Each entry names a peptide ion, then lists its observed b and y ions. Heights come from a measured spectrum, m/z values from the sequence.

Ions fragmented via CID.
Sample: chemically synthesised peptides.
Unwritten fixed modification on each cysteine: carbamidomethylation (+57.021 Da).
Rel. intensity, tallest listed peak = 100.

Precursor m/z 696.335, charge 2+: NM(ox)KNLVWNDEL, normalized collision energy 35
    261.145 3% (y2)
    262.086 6% (b2)
    358.692 14% (b6^2)
    376.171 6% (y3)
    390.181 1% (b3)
    451.731 6% (b7^2)
    490.214 21% (y4)
    504.223 3% (b4)
    566.266 7% (b9^2)
    617.308 29% (b5)
    630.788 45% (b10^2)
    639.313 5% (y10^2)
    676.294 100% (y5)
    716.376 81% (b6)
    775.362 16% (y6)
    888.446 4% (y7)
    902.455 50% (b7)
    1002.489 2% (y8)
    1016.498 13% (b8)
    1130.584 7% (y9)
    1131.525 12% (b9)

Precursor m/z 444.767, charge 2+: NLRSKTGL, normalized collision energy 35
    132.102 4% (y1)
    189.123 15% (y2)
    228.134 4% (b2)
    290.171 15% (y3)
    300.185 2% (b5^2)
    331.203 4% (y6^2)
    350.709 46% (b6^2)
    379.219 37% (b7^2)
    384.235 15% (b3)
    387.745 100% (y7^2)
    418.266 8% (y4)
    471.267 4% (b4)
    505.298 10% (y5)
    599.362 81% (b5)
    661.399 17% (y6)
    700.410 10% (b6)
    757.432 2% (b7)

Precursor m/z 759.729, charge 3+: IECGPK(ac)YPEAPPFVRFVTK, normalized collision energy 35
    243.134 6% (b2)
    375.237 2% (y6^2)
    403.165 13% (b3)
    460.186 4% (b4)
    545.824 11% (y9^2)
    581.343 9% (y10^2)
    694.390 49% (y12^2)
    727.344 6% (b6)
    775.922 21% (y13^2)
    860.975 4% (y14^2)
    890.408 15% (b7)
    909.501 53% (y15^2)
    938.012 96% (y16^2)
    1018.027 100% (y17^2)
    1082.548 8% (y18^2)
    1090.641 4% (y9)
    1116.503 2% (b9)
    1187.540 4% (b10)

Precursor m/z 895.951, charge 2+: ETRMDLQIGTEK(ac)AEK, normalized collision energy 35
    276.155 2% (y2)
    347.193 5% (y3)
    387.199 2% (b3)
    459.251 1% (y8^2)
    494.250 2% (b8^2)
    517.298 14% (y4)
    518.239 6% (b4)
    573.285 2% (b10^2)
    633.266 37% (b5)
    637.806 3% (b11^2)
    646.341 7% (y5)
    702.856 4% (y12^2)
    722.859 2% (b12^2)
    746.350 17% (b6)
    747.388 5% (y6)
    758.377 5% (b13^2)
    780.906 7% (y13^2)
    804.410 39% (y7)
    822.898 17% (b14^2)
    831.430 100% (y14^2)
    874.409 32% (b7)
    917.494 17% (y8)
    987.493 35% (b8)
    1044.514 9% (b9)
    1045.552 8% (y9)
    1145.562 8% (b10)
    1158.636 45% (y10)
    1273.663 7% (y11)
    1274.604 22% (b11)
    1404.704 4% (y12)
    1444.710 13% (b12)
    1515.747 16% (b13)
    1644.790 13% (b14)

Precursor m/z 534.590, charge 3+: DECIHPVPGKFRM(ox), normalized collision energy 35
    166.053 1% (y1)
    235.115 3% (y3^2)
    245.077 12% (b2)
    299.163 1% (y4^2)
    322.154 1% (y2)
    376.200 53% (y6^2)
    405.107 18% (b3)
    426.189 6% (b7^2)
    469.223 14% (y3)
    474.260 44% (y8^2)
    503.227 3% (b9^2)
    518.192 6% (b4)
    542.790 15% (y9^2)
    567.274 2% (b10^2)
    597.318 3% (y4)
    599.332 32% (y10^2)
    640.808 2% (b11^2)
    654.339 7% (y5)
    655.250 17% (b5)
    679.347 100% (y11^2)
    718.859 5% (b12^2)
    751.392 34% (y6)
    752.303 13% (b6)
    850.460 3% (y7)
    851.372 15% (b7)
    947.513 11% (y8)
    948.424 5% (b8)

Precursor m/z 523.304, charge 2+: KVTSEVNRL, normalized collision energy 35
    228.171 7% (b2)
    288.203 2% (y2)
    329.218 3% (b3)
    402.246 8% (y3)
    416.250 2% (b4)
    457.756 13% (b8^2)
    459.256 1% (y8^2)
    501.314 17% (y4)
    545.293 4% (b5)
    630.357 9% (y5)
    644.361 2% (b6)
    717.389 21% (y6)
    818.437 100% (y7)
    917.505 41% (y8)

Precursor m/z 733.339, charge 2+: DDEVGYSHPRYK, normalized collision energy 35
    310.176 2% (y2)
    360.104 6% (b3)
    459.172 3% (b4)
    500.704 2% (b9^2)
    504.257 7% (y8^2)
    516.194 2% (b5)
    553.791 17% (y9^2)
    563.330 34% (y4)
    618.312 33% (y10^2)
    660.286 8% (b11^2)
    675.826 45% (y11^2)
    679.257 100% (b6)
    700.389 28% (y5)
    766.289 2% (b7)
    787.421 10% (y6)
    903.348 7% (b8)
    950.484 3% (y7)
    1007.506 14% (y8)
    1156.502 2% (b10)
    1319.565 3% (b11)

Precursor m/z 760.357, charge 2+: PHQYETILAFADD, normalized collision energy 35
    235.119 2% (b2)
    249.072 7% (y2)
    320.109 11% (y3)
    363.178 2% (b3)
    435.211 4% (b7^2)
    467.177 30% (y4)
    491.753 18% (b8^2)
    526.241 3% (b4)
    527.272 29% (b9^2)
    538.214 21% (y5)
    600.806 32% (b10^2)
    636.325 11% (b11^2)
    651.298 34% (y6)
    655.283 13% (b5)
    693.838 42% (b12^2)
    711.830 4% (y12^2)
    865.430 6% (y8)
    869.415 49% (b7)
    982.499 72% (b8)
    994.473 2% (y9)
    1053.536 100% (b9)
    1200.605 37% (b10)
    1271.642 7% (b11)

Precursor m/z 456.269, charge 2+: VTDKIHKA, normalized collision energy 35
    201.123 23% (b2)
    218.150 12% (y2)
    316.150 6% (b3)
    347.698 6% (b6^2)
    355.209 9% (y3)
    356.211 9% (y6^2)
    406.735 28% (y7^2)
    411.745 100% (b7^2)
    444.245 6% (b4)
    468.293 5% (y4)
    557.329 4% (b5)
    596.388 8% (y5)
    694.388 22% (b6)
    711.415 19% (y6)
    812.462 4% (y7)
    822.483 2% (b7)

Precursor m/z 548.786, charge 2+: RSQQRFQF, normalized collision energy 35
    166.086 8% (y1)
    244.140 6% (b2)
    294.145 6% (y2)
    328.683 23% (b5^2)
    372.199 21% (b3)
    402.217 21% (b6^2)
    441.213 2% (y3)
    466.246 100% (b7^2)
    500.258 17% (b4)
    597.314 6% (y4)
    656.359 4% (b5)
    725.373 6% (y5)
    803.427 4% (b6)
    853.432 9% (y6)
    940.464 19% (y7)

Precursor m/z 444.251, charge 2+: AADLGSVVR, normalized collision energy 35
    143.081 8% (b2)
    175.119 10% (y1)
    258.108 25% (b3)
    259.158 3% (y5^2)
    274.187 10% (y2)
    371.193 42% (b4)
    373.256 19% (y3)
    408.732 3% (y8^2)
    428.214 17% (b5)
    460.288 19% (y4)
    515.246 6% (b6)
    517.309 100% (y5)
    614.314 5% (b7)
    630.393 17% (y6)
    713.383 9% (b8)
    745.420 37% (y7)